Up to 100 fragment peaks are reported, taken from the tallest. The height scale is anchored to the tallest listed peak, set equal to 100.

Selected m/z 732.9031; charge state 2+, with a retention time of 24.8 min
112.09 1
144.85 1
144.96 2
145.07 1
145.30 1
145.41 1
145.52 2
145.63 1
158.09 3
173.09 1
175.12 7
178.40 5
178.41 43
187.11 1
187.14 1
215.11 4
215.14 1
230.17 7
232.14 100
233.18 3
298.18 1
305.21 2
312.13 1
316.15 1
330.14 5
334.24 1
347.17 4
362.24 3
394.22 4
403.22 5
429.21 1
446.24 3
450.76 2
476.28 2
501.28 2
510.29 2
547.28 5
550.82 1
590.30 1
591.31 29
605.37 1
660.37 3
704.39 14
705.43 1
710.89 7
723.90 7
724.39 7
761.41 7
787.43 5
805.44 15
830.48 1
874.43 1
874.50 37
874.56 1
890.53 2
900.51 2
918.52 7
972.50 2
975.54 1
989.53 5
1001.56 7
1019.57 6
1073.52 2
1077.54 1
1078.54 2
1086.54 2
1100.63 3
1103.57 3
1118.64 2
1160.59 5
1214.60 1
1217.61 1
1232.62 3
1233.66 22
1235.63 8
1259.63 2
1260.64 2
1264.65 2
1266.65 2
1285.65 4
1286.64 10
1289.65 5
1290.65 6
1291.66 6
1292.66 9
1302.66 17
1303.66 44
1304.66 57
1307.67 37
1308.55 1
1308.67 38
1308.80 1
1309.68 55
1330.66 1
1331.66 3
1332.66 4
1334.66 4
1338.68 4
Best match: (tmtpro)-GNDITLTVDGR
Posterior probability: 99%
Modifications: a TMTpro tag on the N-terminus | Chemical formula: C55[13C]7H106N16[15N]2O22 | Protein match: Ethanolamine-phosphate cytidylyltransferase (PCYT2, Q99447) | Protein positions: 113-123 | Measured neutral mass: 1463.792 Da | Residues the ladder does not order: none
Marked peaks:
175.12: y1+
232.14: y2+
347.17: y3+
446.24: y4+
547.28: y5+
660.37: y6+
761.41: y7+
874.50: y8+
989.53: y9+
1103.57: y10+
362.24: b1+
476.28: b2+
591.31: b3+
704.39: b4+
805.44: b5+
918.52: b6+
1019.57: b7+
1118.64: b8+
1233.66: b9+
158.09: y1-NH3+
215.11: y2-NH3+
330.14: y3-NH3+
429.21: y4-NH3+
972.50: y9-NH3+
1086.54: y10-NH3+
787.43: b5-H2O+
900.51: b6-H2O+
1001.56: b7-H2O+
1100.63: b8-H2O+
334.24: a1+
890.53: a6+
723.90: p-H2O++
724.39: p-NH3++
187.14: int(IT-CO)
215.14: int(IT)
316.15: int(TVD)
112.09: Imm-R-NH3
305.21: intact tag

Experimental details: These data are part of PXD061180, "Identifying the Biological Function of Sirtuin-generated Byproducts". The sample was sourced from Homo sapiens. Experimental condition: strain: HCT116; material: cell lysate; extract: soluble fraction after 48-58 °C heat gradient; multiplexed treatments: water control, O-acetyl-ADP-ribose, ADP-ribose, nicotinamide, NAD, AMP (1 mM each). Peptides were produced with trypsin as the protease. Acquisition: HCD on Orbitrap Fusion Lumos.